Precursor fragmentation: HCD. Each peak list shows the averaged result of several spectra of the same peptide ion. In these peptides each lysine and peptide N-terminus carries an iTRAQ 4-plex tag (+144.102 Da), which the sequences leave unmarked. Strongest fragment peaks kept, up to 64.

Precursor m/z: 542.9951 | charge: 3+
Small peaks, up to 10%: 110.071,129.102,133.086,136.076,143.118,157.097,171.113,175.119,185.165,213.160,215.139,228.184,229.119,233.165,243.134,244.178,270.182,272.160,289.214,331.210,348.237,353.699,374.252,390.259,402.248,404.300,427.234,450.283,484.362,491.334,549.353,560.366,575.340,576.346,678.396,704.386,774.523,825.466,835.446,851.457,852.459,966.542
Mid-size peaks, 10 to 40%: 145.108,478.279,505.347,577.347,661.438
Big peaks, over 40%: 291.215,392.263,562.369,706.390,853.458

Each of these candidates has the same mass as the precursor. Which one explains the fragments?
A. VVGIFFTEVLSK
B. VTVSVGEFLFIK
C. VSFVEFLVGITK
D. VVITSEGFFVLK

C, that is, VSFVEFLVGITK.

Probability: 0.99
Explained peaks: int(VG-CO) at 129.102 | int(GI-CO) at 143.118 | tag ion at 145.108 | int(VG) at 157.097 | int(GI) at 171.113 | int(LV-CO) at 185.165 | int(LV) at 213.160 | int(IT) at 215.139 | int(VE) at 229.119 | b1 at 244.178 | int(LVG) at 270.182 | int(GIT) at 272.160 | y1 at 291.215 | b2 at 331.210 | y2-H2O at 374.252 | y2 at 392.263 | a3 at 450.283 | b3 at 478.279 | y3 at 505.347 | a4 at 549.353 | y4 at 562.369 | b4 at 577.347 | y5 at 661.438 | a5 at 678.396 | b5 at 706.390 | y6 at 774.523 | a6 at 825.466 | b6-H2O at 835.446 | b6 at 853.458 | b7 at 966.542